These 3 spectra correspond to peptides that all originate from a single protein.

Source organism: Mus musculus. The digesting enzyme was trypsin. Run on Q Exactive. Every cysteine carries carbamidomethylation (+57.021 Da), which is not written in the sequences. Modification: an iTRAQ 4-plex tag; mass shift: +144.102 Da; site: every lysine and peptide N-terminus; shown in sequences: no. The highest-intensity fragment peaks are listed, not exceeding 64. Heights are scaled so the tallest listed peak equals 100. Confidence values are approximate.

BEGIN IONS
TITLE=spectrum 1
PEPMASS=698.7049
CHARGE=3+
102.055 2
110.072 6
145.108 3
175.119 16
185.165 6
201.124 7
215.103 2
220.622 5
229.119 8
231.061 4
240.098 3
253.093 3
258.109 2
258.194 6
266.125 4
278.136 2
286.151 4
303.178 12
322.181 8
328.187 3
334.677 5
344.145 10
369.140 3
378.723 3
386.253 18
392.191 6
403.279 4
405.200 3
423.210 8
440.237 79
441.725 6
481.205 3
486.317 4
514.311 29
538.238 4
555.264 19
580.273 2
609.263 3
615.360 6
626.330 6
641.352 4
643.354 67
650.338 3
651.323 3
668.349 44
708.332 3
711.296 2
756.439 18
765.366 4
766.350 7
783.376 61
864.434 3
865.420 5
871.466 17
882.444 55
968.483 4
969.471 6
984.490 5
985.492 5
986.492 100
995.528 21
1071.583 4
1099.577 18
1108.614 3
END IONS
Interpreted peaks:
102.06,immonium E
110.07,immonium H
145.11,whole tag
175.12,y1
201.12,internal-LD-CO
215.10,internal-VD
220.62,y3²⁺
229.12,internal-LD
231.06,internal-DD
240.10,internal-QE-H2O
253.09,internal-DH
258.11,internal-QE
258.19,b1
266.13,internal-HQ
278.14,y4²⁺
286.15,y2-NH3
303.18,y2
328.19,internal-LVD
334.68,y5²⁺
344.15,internal-LDD
386.25,b2
392.19,y6²⁺
423.21,y3-NH3
440.24,y3
441.73,y7²⁺
481.21,internal-DLDH
486.32,a3
514.31,b3
538.24,y4-NH3
555.26,y4
615.36,a4
626.33,b4-NH3
643.35,b4
650.34,y5-H2O
651.32,y5-NH3
668.35,y5
756.44,b5
765.37,y6-H2O
766.35,y6-NH3
783.38,y6
864.43,y7-H2O
865.42,y7-NH3
871.47,b6
882.44,y7
968.48,b7-H2O
969.47,b7-NH3
986.49,b7
995.53,y8
1071.58,a8
1099.58,b8
1108.61,y9
Sequence: LQQELDDLLVDLDHQR
ID confidence: 0.99

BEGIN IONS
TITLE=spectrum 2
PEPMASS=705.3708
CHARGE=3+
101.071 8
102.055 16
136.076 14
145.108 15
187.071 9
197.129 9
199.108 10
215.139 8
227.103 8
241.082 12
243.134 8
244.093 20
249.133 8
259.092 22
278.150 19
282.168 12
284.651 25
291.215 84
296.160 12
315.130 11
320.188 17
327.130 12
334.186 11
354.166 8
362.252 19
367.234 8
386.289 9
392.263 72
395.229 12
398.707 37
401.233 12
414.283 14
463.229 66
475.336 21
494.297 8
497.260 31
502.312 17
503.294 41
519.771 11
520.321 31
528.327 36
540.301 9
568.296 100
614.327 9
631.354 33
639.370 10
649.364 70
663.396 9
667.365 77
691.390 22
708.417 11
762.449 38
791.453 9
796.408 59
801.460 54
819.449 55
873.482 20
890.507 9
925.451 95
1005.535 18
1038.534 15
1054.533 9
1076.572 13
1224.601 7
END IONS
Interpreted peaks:
101.07,immonium Q
102.06,immonium E
145.11,whole tag
187.07,internal-AD
215.14,internal-EL-CO
241.08,internal-EE-H2O
243.13,internal-EL
244.09,internal-DQ
249.13,b3²⁺
259.09,internal-EE
282.17,b1
284.65,b4²⁺
291.22,y1
315.13,internal-ADQ
334.19,b5²⁺
392.26,y2
398.71,b6²⁺
463.23,b7²⁺
497.26,b3
502.31,y3-H2O
503.29,y3-NH3
519.77,b8²⁺
520.32,y3
540.30,a4
568.30,b4
631.35,y4-H2O
639.37,a5
649.36,y4
667.37,b5
762.45,y5
796.41,b6
873.48,y6-NH3
890.51,y6
925.45,b7
1005.54,y7
1038.53,b8
1076.57,y8
1224.60,b10
Sequence: HSQAVEELADQLEQTK
ID confidence: 0.99

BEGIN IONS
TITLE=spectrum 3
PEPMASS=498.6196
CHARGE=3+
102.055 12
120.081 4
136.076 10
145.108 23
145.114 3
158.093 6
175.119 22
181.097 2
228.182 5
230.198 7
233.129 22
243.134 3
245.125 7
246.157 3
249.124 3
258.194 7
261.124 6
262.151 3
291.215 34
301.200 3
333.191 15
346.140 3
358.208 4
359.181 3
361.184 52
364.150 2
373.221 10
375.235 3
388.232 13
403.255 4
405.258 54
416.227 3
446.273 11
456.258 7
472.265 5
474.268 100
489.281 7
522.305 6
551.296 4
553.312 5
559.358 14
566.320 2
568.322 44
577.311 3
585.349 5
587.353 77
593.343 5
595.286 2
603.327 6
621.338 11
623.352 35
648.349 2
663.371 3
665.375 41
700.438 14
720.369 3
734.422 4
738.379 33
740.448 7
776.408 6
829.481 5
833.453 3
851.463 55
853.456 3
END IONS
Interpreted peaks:
102.06,immonium E
136.08,immonium Y
145.11,whole tag
233.13,internal-PY-CO
243.13,internal-LE
246.16,b1
261.12,internal-PY
291.22,y1
333.19,y4²⁺
361.18,b2
388.23,y2-NH3
405.26,y2
446.27,a3
456.26,b3-H2O
474.27,b3
551.30,y3-NH3
559.36,a4
568.32,y3
587.35,b4
648.35,y4-NH3
665.38,y4
700.44,b5
776.41,y5-H2O
829.48,b6
Sequence: TDLLLEPYNK
ID confidence: 0.99

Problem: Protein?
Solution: Myosin-9 (Myh9, Q8VDD5).